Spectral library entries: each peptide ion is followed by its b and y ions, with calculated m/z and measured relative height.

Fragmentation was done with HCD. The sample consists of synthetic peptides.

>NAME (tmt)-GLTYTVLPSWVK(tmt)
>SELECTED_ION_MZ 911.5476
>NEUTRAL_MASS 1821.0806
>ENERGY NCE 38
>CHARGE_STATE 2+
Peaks
287.192 ... 40% [b1]
376.276 ... 100% [y1]
400.276 ... 45% [b2]
475.344 ... 34% [y2]
501.323 ... 39% [b3]
661.423 ... 13% [y3]
664.387 ... 24% [b4]
748.456 ... 10% [y4]
765.434 ... 44% [b5]
845.508 ... 69% [y5]
864.503 ... 44% [b6]
958.592 ... 14% [y6]
977.587 ... 34% [b7]
1057.661 ... 5% [y7]
1158.708 ... 4% [y8]
1161.672 ... 2% [b9]
1321.772 ... 2% [y9]
1422.819 ... 1% [y10]

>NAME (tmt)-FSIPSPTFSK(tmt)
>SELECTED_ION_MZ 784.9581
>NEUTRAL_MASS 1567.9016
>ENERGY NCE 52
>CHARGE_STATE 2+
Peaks
376.276 ... 16% [y1]
377.239 ... 100% [b1]
463.308 ... 16% [y2]
464.271 ... 89% [b2]
577.355 ... 9% [b3]
610.376 ... 9% [y3]
711.424 ... 4% [y4]
761.440 ... 1% [b5]
808.477 ... 6% [y5]
895.509 ... 2% [y6]
992.561 ... 1% [y7]

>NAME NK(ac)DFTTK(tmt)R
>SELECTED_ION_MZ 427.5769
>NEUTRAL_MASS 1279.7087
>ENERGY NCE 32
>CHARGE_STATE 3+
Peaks
175.119 ... 14% [y1]
266.692 ... 4% [y2 2+]
285.156 ... 10% [b2]
317.216 ... 7% [y3 2+]
367.740 ... 13% [y4 2+]
400.183 ... 2% [b3]
441.274 ... 71% [y5 2+]
498.787 ... 100% [y6 2+]
583.840 ... 26% [y7 2+]

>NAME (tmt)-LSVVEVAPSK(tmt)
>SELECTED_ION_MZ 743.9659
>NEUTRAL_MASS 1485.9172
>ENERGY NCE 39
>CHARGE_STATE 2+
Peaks
343.254 ... 61% [b1]
376.276 ... 36% [y1]
430.286 ... 64% [b2]
463.308 ... 8% [y2]
529.355 ... 47% [b3]
560.361 ... 100% [y3]
628.423 ... 26% [b4]
631.398 ... 42% [y4]
730.466 ... 15% [y5]
757.466 ... 51% [b5]
856.534 ... 24% [b6]
859.509 ... 12% [y6]
927.571 ... 19% [b7]
958.577 ... 9% [y7]
1057.646 ... 2% [y8]
1144.677 ... 2% [y9]

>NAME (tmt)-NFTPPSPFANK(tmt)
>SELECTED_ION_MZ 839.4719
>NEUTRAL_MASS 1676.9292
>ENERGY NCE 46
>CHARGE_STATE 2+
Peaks
344.213 ... 100% [b1]
376.276 ... 19% [y1]
403.242 ... 1% [y5 2+]
490.319 ... 17% [y2]
491.282 ... 42% [b2]
561.356 ... 18% [y3]
592.329 ... 17% [b3]
708.424 ... 7% [y4]
805.477 ... 15% [y5]
892.509 ... 4% [y6]
989.562 ... 4% [y7]
1086.615 ... 3% [y8]

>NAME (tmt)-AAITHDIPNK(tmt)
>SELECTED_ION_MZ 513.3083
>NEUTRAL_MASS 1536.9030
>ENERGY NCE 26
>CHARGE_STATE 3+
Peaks
294.189 ... 12% [y3 2+]
350.731 ... 2% [y4 2+]
362.221 ... 7% [b5 2+]
376.276 ... 4% [y1]
419.735 ... 100% [b6 2+]
476.277 ... 36% [b7 2+]
476.774 ... 30% [y6 2+]
485.328 ... 3% [b3]
490.319 ... 5% [y2]
586.376 ... 9% [b4]
587.371 ... 79% [y3]
700.456 ... 6% [y4]
815.482 ... 4% [y5]
838.462 ... 4% [b6]
951.546 ... 3% [b7]
952.541 ... 2% [y6]

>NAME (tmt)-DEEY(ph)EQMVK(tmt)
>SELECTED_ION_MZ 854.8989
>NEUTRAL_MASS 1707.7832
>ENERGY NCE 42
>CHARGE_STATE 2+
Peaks
345.197 ... 88% [b1]
376.276 ... 100% [y1]
474.240 ... 35% [b2]
475.344 ... 44% [y2]
603.282 ... 59% [b3]
606.385 ... 30% [y3]
734.443 ... 16% [y4]
846.312 ... 24% [b4]
863.486 ... 8% [y5]
975.355 ... 26% [b5]
1103.413 ... 26% [b6]
1106.516 ... 4% [y6]
1234.454 ... 5% [b7]

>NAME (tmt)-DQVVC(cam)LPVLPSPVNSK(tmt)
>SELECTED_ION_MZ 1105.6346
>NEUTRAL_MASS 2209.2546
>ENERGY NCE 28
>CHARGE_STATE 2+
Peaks
345.197 ... 10% [b1]
376.276 ... 10% [y1]
463.308 ... 6% [y2]
473.256 ... 9% [b2]
572.324 ... 24% [b3]
577.351 ... 11% [y3]
671.393 ... 27% [b4]
773.472 ... 23% [y5]
831.423 ... 37% [b5]
860.504 ... 4% [y6]
944.507 ... 100% [b6]
957.557 ... 89% [y7]
1041.560 ... 4% [b7]
1070.641 ... 26% [y8]
1140.628 ... 28% [b8]
1169.709 ... 4% [y9]
1253.713 ... 48% [b9]
1266.762 ... 88% [y10]
1379.846 ... 10% [y11]
1437.797 ... 5% [b11]
1539.877 ... 13% [y12]
1638.945 ... 7% [y13]

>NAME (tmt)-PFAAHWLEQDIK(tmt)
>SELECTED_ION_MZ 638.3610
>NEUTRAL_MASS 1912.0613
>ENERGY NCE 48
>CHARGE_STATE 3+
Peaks
327.223 ... 2% [b1]
376.276 ... 41% [y1]
377.216 ... 13% [b5 2+]
470.256 ... 3% [b6 2+]
474.291 ... 34% [b2]
489.360 ... 29% [y2]
545.328 ... 85% [b3]
604.387 ... 8% [y3]
616.366 ... 100% [b4]
732.445 ... 3% [y4]
753.424 ... 13% [b5]
861.488 ... 3% [y5]
974.572 ... 2% [y6]

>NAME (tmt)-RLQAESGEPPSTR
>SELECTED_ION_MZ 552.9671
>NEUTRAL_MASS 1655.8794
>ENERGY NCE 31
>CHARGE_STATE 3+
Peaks
175.119 ... 11% [y1]
279.156 ... 22% [y5 2+]
414.250 ... 11% [b5 2+]
550.799 ... 100% [b8 2+]
557.304 ... 67% [y5]
830.400 ... 11% [y8]

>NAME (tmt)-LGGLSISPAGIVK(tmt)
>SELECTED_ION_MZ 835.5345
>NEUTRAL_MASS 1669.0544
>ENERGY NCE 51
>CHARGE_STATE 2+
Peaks
343.254 ... 50% [b1]
376.276 ... 53% [y1]
400.276 ... 49% [b2]
457.297 ... 100% [b3]
475.344 ... 27% [y2]
570.381 ... 69% [b4]
588.428 ... 3% [y3]
645.450 ... 8% [y4]
657.413 ... 77% [b5]
716.487 ... 3% [y5]
770.497 ... 14% [b6]
813.540 ... 8% [y6]
857.529 ... 13% [b7]
900.572 ... 2% [y7]
1025.619 ... 2% [b9]
1082.641 ... 1% [b10]

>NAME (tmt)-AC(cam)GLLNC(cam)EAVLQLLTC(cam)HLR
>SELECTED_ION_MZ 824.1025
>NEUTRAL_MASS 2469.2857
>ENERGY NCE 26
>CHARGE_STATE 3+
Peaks
175.119 ... 20% [y1]
288.203 ... 13% [y2]
301.207 ... 5% [b1]
343.674 ... 2% [y5 2+]
400.216 ... 5% [y6 2+]
425.262 ... 18% [y3]
456.758 ... 10% [y7 2+]
461.238 ... 3% [b2]
518.259 ... 2% [b3]
520.787 ... 17% [y8 2+]
577.329 ... 57% [y9 2+]
585.293 ... 37% [y4]
626.863 ... 18% [y10 2+]
631.344 ... 38% [b4]
662.382 ... 10% [y11 2+]
686.340 ... 80% [y5]
726.903 ... 3% [y12 2+]
744.428 ... 57% [b5]
799.424 ... 93% [y6]
806.919 ... 8% [y13 2+]
858.471 ... 45% [b6]
863.940 ... 7% [y14 2+]
912.508 ... 73% [y7]
920.482 ... 3% [y15 2+]
1018.501 ... 8% [b7]
1040.567 ... 100% [y8]
1092.052 ... 8% [b17 2+]
1147.544 ... 15% [b8]
1148.594 ... 18% [b18 2+]
1153.651 ... 83% [y9]
1218.581 ... 48% [b9]
1252.719 ... 23% [y10]
1317.649 ... 38% [b10]
1323.757 ... 15% [y11]
1430.733 ... 15% [b11]
1452.799 ... 5% [y12]
1558.792 ... 5% [b12]